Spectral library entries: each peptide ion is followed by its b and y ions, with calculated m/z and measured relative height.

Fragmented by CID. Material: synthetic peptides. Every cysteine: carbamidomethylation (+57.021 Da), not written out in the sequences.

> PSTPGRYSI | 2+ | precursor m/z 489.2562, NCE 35
185.092	10.0% <b2>
219.134	5.0% <y2>
286.140	15.0% <b3>
346.690	20.0% <y6 2+>
380.193	3.3% <b7 2+>
397.214	18.3% <y7 2+>
423.709	21.7% <b8 2+>
595.320	8.3% <y5>
596.315	3.3% <b6>
692.373	100.0% <y6>
759.378	3.3% <b7>
793.420	31.7% <y7>
846.410	3.3% <b8>
880.452	10.0% <y8>

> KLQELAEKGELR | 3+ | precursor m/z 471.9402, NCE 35
175.119	4.0% <y1>
242.186	3.0% <b2>
288.203	45.0% <y2>
301.685	7.0% <y5 2+>
366.206	2.0% <y6 2+>
370.245	1.0% <b3>
401.725	5.0% <y7 2+>
417.246	2.0% <y3>
458.267	25.0% <y8 2+>
474.267	3.0% <y4>
499.287	6.0% <b4>
522.788	7.0% <y9 2+>
563.809	14.0% <b10 2+>
586.817	21.0% <y10 2+>
602.362	10.0% <y5>
612.372	5.0% <b5>
643.359	100.0% <y11 2+>
683.409	7.0% <b6>
731.405	4.0% <y6>
802.442	3.0% <y7>
812.451	12.0% <b7>
915.526	1.0% <y8>
1044.568	2.0% <y9>

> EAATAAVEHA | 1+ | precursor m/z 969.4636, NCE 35
356.156	10.0% <y3>
444.209	1.0% <b5>
455.225	13.0% <y4>
515.246	8.0% <b6>
526.262	15.0% <y5>
597.299	11.0% <y6>
614.314	14.0% <b7>
698.347	18.0% <y7>
743.357	22.0% <b8>
769.384	13.0% <y8>
840.421	7.0% <y9>
880.416	100.0% <b9>

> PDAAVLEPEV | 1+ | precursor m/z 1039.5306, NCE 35
344.182	4.0% <y3>
355.161	5.0% <b4>
454.230	9.0% <b5>
473.224	2.0% <y4>
567.314	11.0% <b6>
586.308	2.0% <y5>
685.377	1.0% <y6>
696.356	100.0% <b7>
793.409	3.0% <b8>
922.452	11.0% <b9>